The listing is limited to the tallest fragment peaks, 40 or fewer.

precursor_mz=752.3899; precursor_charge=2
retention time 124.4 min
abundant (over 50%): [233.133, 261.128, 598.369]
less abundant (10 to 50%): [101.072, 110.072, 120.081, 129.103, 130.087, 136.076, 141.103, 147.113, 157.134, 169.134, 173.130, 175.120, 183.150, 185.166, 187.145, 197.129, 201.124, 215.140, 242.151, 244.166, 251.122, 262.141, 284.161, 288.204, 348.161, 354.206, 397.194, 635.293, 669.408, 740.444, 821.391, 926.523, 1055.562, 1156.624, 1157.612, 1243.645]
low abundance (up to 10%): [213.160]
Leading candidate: M(ox)ISTEWAAPNVLR
Conf.: firm, 99%
Calculated monoisotopic mass: 1502.7551 Da
Error: +6.7 ppm
Matched intensity: 58%
Taxon: Homo sapiens
Observed mass: 1502.765 Da
Order not shown by the fragments: M1-I2, P9-V11
Interpreted peaks: internal-IS-28 173.130; y1 175.120; internal-VL-28 185.166; b2-64 197.129; internal-IS 201.124; internal-VL 213.160; a2 233.133; b2 261.128; b3-64 284.161; y2 288.204; b3 348.161; y5 598.369; y6 669.408; y7 740.444; y8 926.523; y9 1055.562; y10 1156.624; y11 1243.645

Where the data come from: Species sampled: Homo sapiens. The sample: method: Q Exactive, LC-MS/MS. Spectra were acquired by HCD fragmentation.